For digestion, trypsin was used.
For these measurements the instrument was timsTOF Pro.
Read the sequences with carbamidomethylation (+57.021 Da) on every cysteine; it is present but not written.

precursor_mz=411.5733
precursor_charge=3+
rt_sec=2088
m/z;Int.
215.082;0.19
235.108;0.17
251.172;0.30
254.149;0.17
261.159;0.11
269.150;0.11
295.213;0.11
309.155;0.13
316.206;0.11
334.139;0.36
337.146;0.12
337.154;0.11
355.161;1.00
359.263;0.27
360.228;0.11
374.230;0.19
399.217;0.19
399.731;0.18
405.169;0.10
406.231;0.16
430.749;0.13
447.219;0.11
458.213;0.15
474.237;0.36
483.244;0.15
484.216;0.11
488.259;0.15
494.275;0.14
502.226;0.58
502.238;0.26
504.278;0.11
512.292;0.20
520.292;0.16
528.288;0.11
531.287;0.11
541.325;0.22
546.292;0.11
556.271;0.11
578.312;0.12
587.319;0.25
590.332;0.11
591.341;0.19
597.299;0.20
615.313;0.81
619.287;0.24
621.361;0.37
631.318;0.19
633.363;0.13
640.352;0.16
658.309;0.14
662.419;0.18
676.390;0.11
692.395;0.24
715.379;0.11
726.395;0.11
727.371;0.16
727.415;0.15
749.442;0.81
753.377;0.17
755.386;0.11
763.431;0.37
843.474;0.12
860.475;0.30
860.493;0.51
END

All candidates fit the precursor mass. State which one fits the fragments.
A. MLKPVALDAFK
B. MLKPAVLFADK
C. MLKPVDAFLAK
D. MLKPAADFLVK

D; MLKPAADFLVK. The counts of b and y ions that match are 3 for A, 5 for B, 3 for C and 9 for D.

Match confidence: 99%
Explained peaks: y(3)+ at 359.263, y(8)++ at 430.749, b(9)++ at 494.275, b(5)+ at 541.325, y(5)+ at 621.361, y(6)+ at 692.395, b(7)+ at 727.371, y(7)+ at 763.431, y(8)-NH3+ at 843.474, y(8)+ at 860.493